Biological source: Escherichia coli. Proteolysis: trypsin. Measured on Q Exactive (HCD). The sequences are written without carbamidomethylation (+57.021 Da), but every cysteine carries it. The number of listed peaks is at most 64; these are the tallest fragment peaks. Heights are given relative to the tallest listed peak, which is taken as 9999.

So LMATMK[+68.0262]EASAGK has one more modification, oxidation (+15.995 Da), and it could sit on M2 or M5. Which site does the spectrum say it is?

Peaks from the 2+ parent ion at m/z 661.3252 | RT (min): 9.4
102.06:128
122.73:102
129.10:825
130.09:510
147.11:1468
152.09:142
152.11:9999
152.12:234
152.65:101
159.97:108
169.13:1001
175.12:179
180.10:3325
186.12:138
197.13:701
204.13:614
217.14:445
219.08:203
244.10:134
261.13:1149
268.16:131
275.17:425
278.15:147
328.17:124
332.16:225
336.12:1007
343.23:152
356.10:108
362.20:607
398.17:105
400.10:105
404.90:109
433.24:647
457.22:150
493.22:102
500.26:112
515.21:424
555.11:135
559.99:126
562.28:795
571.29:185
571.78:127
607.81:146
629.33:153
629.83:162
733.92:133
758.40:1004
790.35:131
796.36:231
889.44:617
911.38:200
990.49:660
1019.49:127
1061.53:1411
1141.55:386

There is a fit between b2 at 261.13, y9 at 990.49 and y10 at 1061.53 and M2, and none between b2 at 261.13, y9 at 990.49 and y10 at 1061.53 and M5. The site is M2, and the peptide is written LM[+15.9949]ATMK[+68.0262]EASAGK.

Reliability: 99%
Fragment ions: 147.11 [y1]; 204.13 [y2]; 275.17 [y3]; 362.20 [y4]; 433.24 [y5]; 562.28 [y6]; 758.40 [y7]; 889.44 [y8]; 990.49 [y9]; 1061.53 [y10]; 261.13 [b2]; 332.16 [b3]; 129.10 [y1-H2O]; 130.09 [y1-NH3]; 186.12 [y2-H2O]; 197.13 [b2-CH4SO]; 268.16 [b3-CH4SO]; 500.26 [b5-CH4SO]; 629.33 [precursor-CH4SO++]; 102.06 [E immonium]; 629.83 [precursor-CH4SO++ M+1]